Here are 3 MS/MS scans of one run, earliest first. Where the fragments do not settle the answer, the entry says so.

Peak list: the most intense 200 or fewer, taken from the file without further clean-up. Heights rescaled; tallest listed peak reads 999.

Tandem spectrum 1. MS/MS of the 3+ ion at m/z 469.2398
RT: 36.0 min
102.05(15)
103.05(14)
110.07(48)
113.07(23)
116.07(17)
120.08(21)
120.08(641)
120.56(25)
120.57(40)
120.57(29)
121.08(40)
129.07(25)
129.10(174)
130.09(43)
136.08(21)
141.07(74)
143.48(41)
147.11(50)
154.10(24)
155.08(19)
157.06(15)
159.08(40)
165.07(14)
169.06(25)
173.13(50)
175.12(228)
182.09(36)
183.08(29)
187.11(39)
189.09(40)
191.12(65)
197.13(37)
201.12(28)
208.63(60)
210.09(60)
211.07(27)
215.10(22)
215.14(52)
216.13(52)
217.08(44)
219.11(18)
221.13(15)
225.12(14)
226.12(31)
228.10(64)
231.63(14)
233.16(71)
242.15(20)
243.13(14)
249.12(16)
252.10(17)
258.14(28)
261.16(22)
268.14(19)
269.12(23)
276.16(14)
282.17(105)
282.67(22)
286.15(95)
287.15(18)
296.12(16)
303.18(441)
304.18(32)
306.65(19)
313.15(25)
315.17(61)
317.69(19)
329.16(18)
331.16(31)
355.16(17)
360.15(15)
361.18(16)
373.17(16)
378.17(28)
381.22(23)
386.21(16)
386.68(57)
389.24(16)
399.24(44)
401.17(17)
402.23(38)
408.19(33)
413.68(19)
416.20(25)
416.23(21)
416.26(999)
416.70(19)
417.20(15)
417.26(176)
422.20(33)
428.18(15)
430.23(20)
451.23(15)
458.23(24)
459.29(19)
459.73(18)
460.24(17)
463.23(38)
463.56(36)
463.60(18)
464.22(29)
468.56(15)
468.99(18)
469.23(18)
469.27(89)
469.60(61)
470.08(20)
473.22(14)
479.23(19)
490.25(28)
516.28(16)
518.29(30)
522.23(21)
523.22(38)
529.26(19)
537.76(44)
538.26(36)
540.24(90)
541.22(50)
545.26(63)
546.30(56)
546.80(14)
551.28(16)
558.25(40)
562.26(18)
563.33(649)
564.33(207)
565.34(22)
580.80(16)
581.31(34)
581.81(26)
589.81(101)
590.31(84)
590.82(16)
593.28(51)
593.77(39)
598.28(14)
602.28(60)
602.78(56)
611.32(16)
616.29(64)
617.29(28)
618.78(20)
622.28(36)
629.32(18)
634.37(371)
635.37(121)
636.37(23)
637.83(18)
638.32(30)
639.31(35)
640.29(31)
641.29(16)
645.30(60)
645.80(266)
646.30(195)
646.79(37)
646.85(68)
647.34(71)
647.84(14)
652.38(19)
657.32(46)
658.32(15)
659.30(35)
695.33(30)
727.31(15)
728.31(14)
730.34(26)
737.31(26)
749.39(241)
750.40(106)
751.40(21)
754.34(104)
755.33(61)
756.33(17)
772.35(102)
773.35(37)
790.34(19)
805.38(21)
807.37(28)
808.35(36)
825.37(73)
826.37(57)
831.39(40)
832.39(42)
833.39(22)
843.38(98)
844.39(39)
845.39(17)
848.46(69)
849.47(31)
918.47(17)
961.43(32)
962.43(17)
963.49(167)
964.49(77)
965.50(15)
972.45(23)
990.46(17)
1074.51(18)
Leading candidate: [Acetyl]-ANSKDVDAFLQR
Posterior probability: 0.90
Molecular formula: C60H96N18O21 | Monoisotopic mass: 1404.6997 Da | Explained intensity: 62% | Protein: Condensin complex subunit dpy-26 (dpy-26, G5EGE9) | Residues: 203-214
Assignments: 175.12 [y1], 303.18 [y2], 416.26 [y3], 208.63 [y3^2], 563.33 [y4], 282.17 [y4^2], 634.37 [y5], 317.69 [y5^2], 749.39 [y6], 848.46 [y7], 963.49 [y8], 546.30 [y9^2], 589.81 [y10^2], 228.10 [b2], 558.25 [b5], 657.32 [b6], 329.16 [b6^2], 772.35 [b7], 386.68 [b7^2], 843.38 [b8], 422.20 [b8^2], 990.46 [b9], 286.15 [y2-NH3], 399.24 [y3-NH3], 416.23 [y7-NH3^2], 580.80 [y10-H2O^2], 637.83 [y11-H2O^2], 638.32 [y11-NH3^2], 210.09 [b2-H2O], 211.07 [b2-NH3], 540.24 [b5-H2O], 541.22 [b5-NH3], 639.31 [b6-H2O], 640.29 [b6-NH3], 754.34 [b7-H2O], 378.17 [b7-NH3^2], 825.37 [b8-H2O], 413.68 [b8-NH3^2], 972.45 [b9-H2O], 629.32 [a6], 187.11 [internal DV-CO], 191.12 [internal AF-CO], 215.10 [internal DV], 216.13 [internal SK], 219.11 [internal AF], 233.16 [internal FL-CO], 242.15 [internal LQ], 261.16 [internal FL], 313.15 [internal SKD-H2O], 331.16 [internal SKD], 401.17 [internal DVDA], 430.23 [internal SKDV], 458.23 [internal KDVD], 120.08 [imm(F)], 282.67 [y4^2 M+1], 287.15 [y2-NH3 M+1], 304.18 [y2 M+1], 417.26 [y3 M+1], 546.80 [y9^2 M+1], 564.33 [y4 M+1], 565.34 [y4 M+2], 590.31 [y10^2 M+1], 590.82 [y10^2 M+2], 635.37 [y5 M+1], 636.37 [y5 M+2], 658.32 [b6 M+1], 750.40 [y6 M+1], 751.40 [y6 M+2], 773.35 [b7 M+1], 844.39 [b8 M+1], 845.39 [b8 M+2], 849.47 [y7 M+1], 964.49 [y8 M+1], 965.50 [y8 M+2]

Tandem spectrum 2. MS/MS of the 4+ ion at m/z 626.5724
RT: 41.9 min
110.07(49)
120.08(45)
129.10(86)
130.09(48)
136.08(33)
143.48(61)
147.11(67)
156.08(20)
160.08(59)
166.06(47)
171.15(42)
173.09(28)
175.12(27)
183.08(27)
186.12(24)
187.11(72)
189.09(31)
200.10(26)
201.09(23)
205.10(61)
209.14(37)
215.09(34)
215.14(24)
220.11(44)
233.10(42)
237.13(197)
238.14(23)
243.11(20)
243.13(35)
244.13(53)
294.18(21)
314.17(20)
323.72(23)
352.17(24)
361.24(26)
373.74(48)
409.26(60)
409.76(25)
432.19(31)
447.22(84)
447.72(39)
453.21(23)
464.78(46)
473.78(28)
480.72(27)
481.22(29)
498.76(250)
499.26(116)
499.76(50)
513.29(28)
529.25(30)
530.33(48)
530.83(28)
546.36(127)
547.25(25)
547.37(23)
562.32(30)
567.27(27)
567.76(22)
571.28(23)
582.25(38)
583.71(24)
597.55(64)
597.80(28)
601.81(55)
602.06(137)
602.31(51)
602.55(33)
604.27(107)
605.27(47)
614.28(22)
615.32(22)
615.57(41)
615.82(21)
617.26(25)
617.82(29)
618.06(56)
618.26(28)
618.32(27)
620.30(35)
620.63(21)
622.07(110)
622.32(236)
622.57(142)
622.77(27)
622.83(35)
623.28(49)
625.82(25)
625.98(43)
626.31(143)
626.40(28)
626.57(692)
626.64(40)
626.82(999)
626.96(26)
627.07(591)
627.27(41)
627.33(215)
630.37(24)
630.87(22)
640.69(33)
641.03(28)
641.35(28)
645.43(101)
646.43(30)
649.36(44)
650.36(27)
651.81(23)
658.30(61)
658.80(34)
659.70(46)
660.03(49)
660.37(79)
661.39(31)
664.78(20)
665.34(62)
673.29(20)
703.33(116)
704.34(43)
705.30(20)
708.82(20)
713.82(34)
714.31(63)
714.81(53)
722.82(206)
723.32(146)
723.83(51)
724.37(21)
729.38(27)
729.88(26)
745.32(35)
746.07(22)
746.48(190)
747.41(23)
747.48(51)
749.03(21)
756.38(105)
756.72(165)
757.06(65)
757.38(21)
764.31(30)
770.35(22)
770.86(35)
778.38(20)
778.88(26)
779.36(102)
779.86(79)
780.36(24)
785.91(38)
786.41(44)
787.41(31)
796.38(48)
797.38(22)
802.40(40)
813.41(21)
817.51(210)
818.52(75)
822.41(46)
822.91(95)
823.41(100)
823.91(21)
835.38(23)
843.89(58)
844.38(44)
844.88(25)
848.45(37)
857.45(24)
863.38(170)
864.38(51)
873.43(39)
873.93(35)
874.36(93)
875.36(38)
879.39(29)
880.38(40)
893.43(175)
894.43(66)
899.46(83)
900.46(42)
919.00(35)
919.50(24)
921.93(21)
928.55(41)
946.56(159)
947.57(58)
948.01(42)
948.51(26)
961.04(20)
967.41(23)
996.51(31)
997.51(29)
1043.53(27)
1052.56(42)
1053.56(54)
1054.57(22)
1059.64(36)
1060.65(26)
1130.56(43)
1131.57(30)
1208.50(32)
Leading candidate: VHSEEYEKNQAEIEATVK[Carbamidomethyl]TLK
Posterior probability: 0.70
Assignments: 147.11 [y1], 361.24 [y3], 546.36 [y4], 645.43 [y5], 746.48 [y6], 373.74 [y6^2], 817.51 [y7], 409.26 [y7^2], 946.56 [y8], 473.78 [y8^2], 1059.64 [y9], 530.33 [y9^2], 630.37 [y11^2], 756.38 [y19^3], 601.81 [y20^4], 237.13 [b2], 453.21 [b4], 582.25 [b5], 745.32 [b6], 874.36 [b7], 658.30 [b11^2], 722.82 [b12^2], 779.36 [b13^2], 843.89 [b14^2], 129.10 [y1-H2O], 130.09 [y1-NH3], 928.55 [y8-H2O], 464.78 [y8-H2O^2], 713.82 [b12-H2O^2], 714.31 [b12-NH3^2], 770.35 [b13-H2O^2], 770.86 [b13-NH3^2], 209.14 [a2], 622.07 [parent-H2O^4], 622.32 [parent-NH3^4], 626.57 [parent^4], 173.09 [internal AT], 183.08 [internal AE-H2O], 200.10 [internal QA], 201.09 [internal AE], 215.14 [internal TL], 243.11 [internal NQ], 243.13 [internal EI], 314.17 [internal AEI], 110.07 [imm(H)], 136.08 [imm(Y)], 238.14 [b2 M+1], 409.76 [y7^2 M+1], 530.83 [y9^2 M+1], 547.37 [y4 M+1], 602.06 [y20^4 M+1], 602.31 [y20^4 M+2], 602.55 [y20^4 M+3], 622.57 [parent-NH3^4 M+1], 622.83 [parent-NH3^4 M+2], 626.82 [parent^4 M+1], 627.07 [parent^4 M+2], 627.33 [parent^4 M+3], 630.87 [y11^2 M+1], 646.43 [y5 M+1], 658.80 [b11^2 M+1], 714.81 [b12-NH3^2 M+1], 723.32 [b12^2 M+1], 747.48 [y6 M+1], 756.72 [y19^3 M+1], 757.06 [y19^3 M+2], 757.38 [y19^3 M+3], 779.86 [b13^2 M+1], 780.36 [b13^2 M+2], 818.52 [y7 M+1], 844.38 [b14^2 M+1], 844.88 [b14^2 M+2], 875.36 [b7 M+1], 1060.65 [y9 M+1]

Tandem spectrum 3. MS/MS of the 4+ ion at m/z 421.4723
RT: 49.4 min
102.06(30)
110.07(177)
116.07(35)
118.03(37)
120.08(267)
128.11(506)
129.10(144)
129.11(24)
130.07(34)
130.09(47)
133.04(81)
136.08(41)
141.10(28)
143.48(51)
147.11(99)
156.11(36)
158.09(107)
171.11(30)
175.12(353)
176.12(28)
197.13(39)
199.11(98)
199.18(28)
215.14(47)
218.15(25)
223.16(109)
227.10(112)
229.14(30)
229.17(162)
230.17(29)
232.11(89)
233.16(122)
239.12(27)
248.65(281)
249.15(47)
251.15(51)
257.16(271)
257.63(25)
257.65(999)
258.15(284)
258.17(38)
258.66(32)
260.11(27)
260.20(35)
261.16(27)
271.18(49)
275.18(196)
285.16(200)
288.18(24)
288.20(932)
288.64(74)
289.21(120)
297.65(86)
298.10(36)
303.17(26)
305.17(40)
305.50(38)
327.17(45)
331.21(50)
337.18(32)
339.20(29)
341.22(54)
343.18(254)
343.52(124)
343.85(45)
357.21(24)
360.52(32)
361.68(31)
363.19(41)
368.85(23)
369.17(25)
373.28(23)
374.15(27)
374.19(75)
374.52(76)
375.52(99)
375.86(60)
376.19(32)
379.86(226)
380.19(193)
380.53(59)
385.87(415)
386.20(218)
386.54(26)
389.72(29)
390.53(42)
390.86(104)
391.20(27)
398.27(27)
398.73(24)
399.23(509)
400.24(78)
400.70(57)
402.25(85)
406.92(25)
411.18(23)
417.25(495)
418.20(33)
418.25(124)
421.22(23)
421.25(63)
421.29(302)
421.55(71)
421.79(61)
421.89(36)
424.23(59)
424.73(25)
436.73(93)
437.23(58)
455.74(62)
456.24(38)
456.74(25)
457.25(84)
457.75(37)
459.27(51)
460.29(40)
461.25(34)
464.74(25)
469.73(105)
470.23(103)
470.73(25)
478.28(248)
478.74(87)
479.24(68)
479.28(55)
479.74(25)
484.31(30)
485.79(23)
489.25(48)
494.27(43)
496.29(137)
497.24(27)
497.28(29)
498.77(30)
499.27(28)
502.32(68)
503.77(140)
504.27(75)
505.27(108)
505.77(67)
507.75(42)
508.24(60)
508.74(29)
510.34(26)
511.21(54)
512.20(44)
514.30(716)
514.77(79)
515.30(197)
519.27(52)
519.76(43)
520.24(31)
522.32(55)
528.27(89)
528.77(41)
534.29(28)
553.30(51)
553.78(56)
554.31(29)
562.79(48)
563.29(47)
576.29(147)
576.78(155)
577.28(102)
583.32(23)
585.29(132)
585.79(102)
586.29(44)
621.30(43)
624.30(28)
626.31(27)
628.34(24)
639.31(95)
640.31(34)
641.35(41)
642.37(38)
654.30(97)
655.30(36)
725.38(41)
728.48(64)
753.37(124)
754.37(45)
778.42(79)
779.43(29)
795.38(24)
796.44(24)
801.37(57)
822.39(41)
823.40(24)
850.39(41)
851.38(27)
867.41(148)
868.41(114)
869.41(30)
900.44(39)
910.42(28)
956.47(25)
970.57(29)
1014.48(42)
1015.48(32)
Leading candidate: [Acetyl]-LFDKIHC[Carbamidomethyl]VNPEIR
Posterior probability: 0.90
Molecular formula: C75H119N21O21S | Monoisotopic mass: 1681.8610 Da | Explained intensity: 55% | Protein: Chromosome condensation protein dpy-27 (dpy-27, P48996) | Residues: 702-714
Assignments: 175.12 [y1], 288.20 [y2], 417.25 [y3], 514.30 [y4], 257.65 [y4^2], 628.34 [y5], 379.86 [y9^3], 303.17 [b2], 418.20 [b3], 796.44 [b6], 956.47 [b7], 478.74 [b7^2], 528.27 [b8^2], 585.29 [b9^2], 390.53 [b9^3], 158.09 [y1-NH3], 271.18 [y2-NH3], 399.23 [y3-H2O], 496.29 [y4-H2O], 248.65 [y4-H2O^2], 285.16 [b2-H2O], 778.42 [b6-H2O], 389.72 [b6-H2O^2], 469.73 [b7-H2O^2], 519.27 [b8-H2O^2], 519.76 [b8-NH3^2], 576.29 [b9-H2O^2], 576.78 [b9-NH3^2], 128.11 [a1], 275.18 [a2], 199.11 [internal PE-CO], 223.16 [internal IH-CO], 227.10 [internal PE], 232.11 [internal C[Carbamidomethyl]V-CO], 251.15 [internal IH], 260.11 [internal C[Carbamidomethyl]V], 298.10 [internal HC[Carbamidomethyl]], 357.21 [internal DKI], 374.15 [internal C[Carbamidomethyl]VN], 391.20 [internal FDK], 411.18 [internal IHC[Carbamidomethyl]], 494.27 [internal DKIH], 511.21 [internal HC[Carbamidomethyl]VN], 102.06 [imm(E)], 110.07 [imm(H)], 120.08 [imm(F)], 133.04 [imm(C(cam))], 129.11 [a1 M+1], 176.12 [y1 M+1], 249.15 [y4-H2O^2 M+1], 258.15 [y4^2 M+1], 258.66 [y4^2 M+2], 289.21 [y2 M+1], 380.19 [y9^3 M+1], 380.53 [y9^3 M+2], 400.24 [y3-H2O M+1], 418.25 [y3 M+1], 470.23 [b7-H2O^2 M+1], 470.73 [b7-H2O^2 M+2], 479.24 [b7^2 M+1], 479.74 [b7^2 M+2], 515.30 [y4 M+1], 577.28 [b9-NH3^2 M+1], 585.79 [b9^2 M+1], 586.29 [b9^2 M+2], 779.43 [b6-H2O M+1]

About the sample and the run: Sample species: Caenorhabditis elegans. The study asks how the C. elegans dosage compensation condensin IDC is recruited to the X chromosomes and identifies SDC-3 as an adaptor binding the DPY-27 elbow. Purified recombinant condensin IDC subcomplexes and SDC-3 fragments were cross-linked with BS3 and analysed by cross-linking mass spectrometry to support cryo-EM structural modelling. Recombinant proteins cross-linked with 0.5 mM BS3, cross-linked bands excised from SDS-PAGE, in-gel trypsin digest; Vanquish Neo with 50 cm µPAC Neo column, 60 min gradient; Orbitrap Ascend DDA, stepped HCD. Experimental condition: treatment: BS3 cross-linking; dose: 0.5 mM BS3; extract: in-gel trypsin digest of cross-linked bands. Proteolysis was carried out with trypsin. The spectra were recorded on Orbitrap Ascend.